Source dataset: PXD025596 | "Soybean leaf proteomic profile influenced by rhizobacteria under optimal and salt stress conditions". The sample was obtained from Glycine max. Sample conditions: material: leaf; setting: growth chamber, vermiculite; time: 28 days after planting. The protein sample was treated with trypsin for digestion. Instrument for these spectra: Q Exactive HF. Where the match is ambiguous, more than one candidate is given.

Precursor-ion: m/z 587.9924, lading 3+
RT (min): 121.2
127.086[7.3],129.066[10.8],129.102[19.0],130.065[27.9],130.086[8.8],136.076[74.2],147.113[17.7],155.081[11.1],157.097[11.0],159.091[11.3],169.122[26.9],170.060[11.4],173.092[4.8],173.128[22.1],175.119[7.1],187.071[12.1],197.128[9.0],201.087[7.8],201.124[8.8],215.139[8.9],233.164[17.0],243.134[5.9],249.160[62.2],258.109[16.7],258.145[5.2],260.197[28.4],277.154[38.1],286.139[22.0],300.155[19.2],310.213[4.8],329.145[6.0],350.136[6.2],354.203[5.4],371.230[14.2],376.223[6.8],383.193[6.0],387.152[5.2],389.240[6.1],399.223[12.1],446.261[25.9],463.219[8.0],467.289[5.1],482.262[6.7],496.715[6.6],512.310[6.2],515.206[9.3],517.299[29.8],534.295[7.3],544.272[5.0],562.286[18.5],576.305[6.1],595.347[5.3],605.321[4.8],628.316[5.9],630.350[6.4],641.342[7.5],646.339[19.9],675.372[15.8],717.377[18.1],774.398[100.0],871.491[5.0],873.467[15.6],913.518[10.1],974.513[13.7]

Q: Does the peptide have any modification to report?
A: Modifications to report: none.

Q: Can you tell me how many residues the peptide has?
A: 17 residues in total.

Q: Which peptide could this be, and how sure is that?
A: YLVGEILTVGAEAGELK
Conf.: confident
Runners-up: n/a

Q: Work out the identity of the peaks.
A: 774.40 [y8+], 136.08 [Imm-Y], 249.16 [a2+], 277.15 [b2+], 517.30 [y5+], 260.20 [y2+], 446.26 [y4+], 173.13 [TV-CO internal], 286.14 [VGE internal], 646.34 [y6+], 300.16 [GEI internal], 129.10 [y1-H2O+], 562.29 [b5+], 717.38 [y7+], 147.11 [y1+], 258.11 [GAE internal], 675.37 [b6+], 873.47 [y9+], 371.23 [y3-H2O+], 974.51 [y10+], 187.07 [GE internal], 399.22 [LVGE internal], 157.10 [VG internal], 129.07 [GA internal], 197.13 [LT-H2O internal], 215.14 [LT internal], 201.12 [TV internal], 130.09 [y1-NH3+], 201.09 [AE internal], 534.30 [a5+], 376.22 [b3+], 389.24 [y3+], 329.15 [GAEA internal], 243.13 [EI internal], 258.15 [TVG internal], 387.15 [EAGE internal], 544.27 [b5-H2O+], 871.49 [b8-H2O+], 173.09 [AE-CO internal]

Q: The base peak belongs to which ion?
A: Peak m/z 774.398 -> y8+: the last 8 residues (GAEAGELK), charge 1+.

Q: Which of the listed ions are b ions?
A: b2, b3, b5 and b6.

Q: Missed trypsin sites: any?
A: None were missed.